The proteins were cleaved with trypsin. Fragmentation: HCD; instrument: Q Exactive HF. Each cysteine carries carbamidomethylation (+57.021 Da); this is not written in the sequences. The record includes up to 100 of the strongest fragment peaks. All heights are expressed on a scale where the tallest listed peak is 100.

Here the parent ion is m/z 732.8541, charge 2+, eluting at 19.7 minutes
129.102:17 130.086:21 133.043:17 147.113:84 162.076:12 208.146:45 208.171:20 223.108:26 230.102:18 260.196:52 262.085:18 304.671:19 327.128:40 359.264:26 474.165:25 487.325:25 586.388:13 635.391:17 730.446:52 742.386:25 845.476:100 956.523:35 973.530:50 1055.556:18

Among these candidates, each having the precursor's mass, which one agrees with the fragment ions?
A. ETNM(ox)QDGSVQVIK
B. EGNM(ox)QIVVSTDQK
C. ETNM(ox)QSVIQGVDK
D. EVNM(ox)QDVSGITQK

A, ETNM(ox)QDGSVQVIK. Match counts for b and y ions: 8 for A, 1 for B, 3 for C and 1 for D.

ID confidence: 0.99
Interpreted peaks: y1-H2O = 129.102, y1-NH3 = 130.086, y1 = 147.113, y2 = 260.196, NM(ox) internal = 262.085, b3-H2O = 327.128, y3 = 359.264, b4-H2O = 474.165, y4 = 487.325, y5 = 586.388, y7 = 730.446, y8 = 845.476, y9 = 973.530